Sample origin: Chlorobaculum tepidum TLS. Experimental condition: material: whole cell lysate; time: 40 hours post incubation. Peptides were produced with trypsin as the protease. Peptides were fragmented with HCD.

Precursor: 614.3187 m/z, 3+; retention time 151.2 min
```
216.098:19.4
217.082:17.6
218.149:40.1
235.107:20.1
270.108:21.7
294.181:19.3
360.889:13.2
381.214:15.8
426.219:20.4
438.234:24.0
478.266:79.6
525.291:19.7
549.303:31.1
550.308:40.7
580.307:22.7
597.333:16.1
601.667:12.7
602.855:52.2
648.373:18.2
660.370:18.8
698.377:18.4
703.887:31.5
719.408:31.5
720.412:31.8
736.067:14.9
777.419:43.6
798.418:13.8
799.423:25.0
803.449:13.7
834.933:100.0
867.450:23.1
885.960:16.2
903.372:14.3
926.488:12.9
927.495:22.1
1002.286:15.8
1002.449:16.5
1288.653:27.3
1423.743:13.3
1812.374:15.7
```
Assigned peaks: y15++ = 834.93 | y11++ = 602.86 | y14++ = 777.42 | y2 = 218.15 | y13++ = 703.89 | y4 = 438.23 | y6 = 580.31 | b3-H2O = 270.11 | y12++ = 660.37 | y3 = 381.21
Suggested sequence: ATDFSDIRELIAAGYAK, 0.99
Calculated monoisotopic mass: 1839.9367 Da
Error: -1.3 ppm
Matched intensity: 36%
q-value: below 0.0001
Observed mass: 1839.934 Da
Order not fixed by the main ion series: A1-T2, I7-I11, A16-K17